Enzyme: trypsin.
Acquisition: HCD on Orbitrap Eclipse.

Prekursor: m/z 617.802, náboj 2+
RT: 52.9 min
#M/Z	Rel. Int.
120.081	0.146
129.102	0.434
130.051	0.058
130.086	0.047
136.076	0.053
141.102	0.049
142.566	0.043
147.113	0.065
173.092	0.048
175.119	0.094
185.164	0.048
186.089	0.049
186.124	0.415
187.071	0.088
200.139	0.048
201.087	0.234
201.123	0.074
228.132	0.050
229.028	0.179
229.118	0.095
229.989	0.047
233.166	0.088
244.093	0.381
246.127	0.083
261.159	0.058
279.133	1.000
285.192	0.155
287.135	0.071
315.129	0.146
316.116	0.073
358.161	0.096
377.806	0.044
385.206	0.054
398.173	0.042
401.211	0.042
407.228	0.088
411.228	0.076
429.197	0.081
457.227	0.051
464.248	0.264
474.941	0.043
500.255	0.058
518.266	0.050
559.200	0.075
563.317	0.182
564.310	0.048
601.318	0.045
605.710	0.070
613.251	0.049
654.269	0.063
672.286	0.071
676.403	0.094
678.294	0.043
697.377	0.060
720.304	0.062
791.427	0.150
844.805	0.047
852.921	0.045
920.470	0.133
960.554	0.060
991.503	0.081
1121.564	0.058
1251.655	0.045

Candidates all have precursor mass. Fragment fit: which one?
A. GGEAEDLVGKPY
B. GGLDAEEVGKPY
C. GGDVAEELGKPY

GGEAEDLVGKPY, listed as A.

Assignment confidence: 99%
Ions assigned:
- 279.133: y2
- 407.228: y3
- 464.248: y4
- 563.317: y5
- 676.403: y6
- 791.427: y7
- 920.470: y8
- 991.503: y9
- 244.093: b3
- 315.129: b4
- 559.200: b6
- 672.286: b7
- 654.269: b7-H2O
- 287.135: a4
- 173.092: internal-EA-CO
- 186.124: internal-GK
- 187.071: internal-GE
- 201.087: internal-EA
- 201.123: internal-DL-CO
- 229.118: internal-DL
- 285.192: internal-VGK
- 316.116: internal-AED
- 358.161: internal-EDL
- 385.206: internal-DLVG
- 429.197: internal-AEDL
- 457.227: internal-EDLV
- 136.076: immonium Y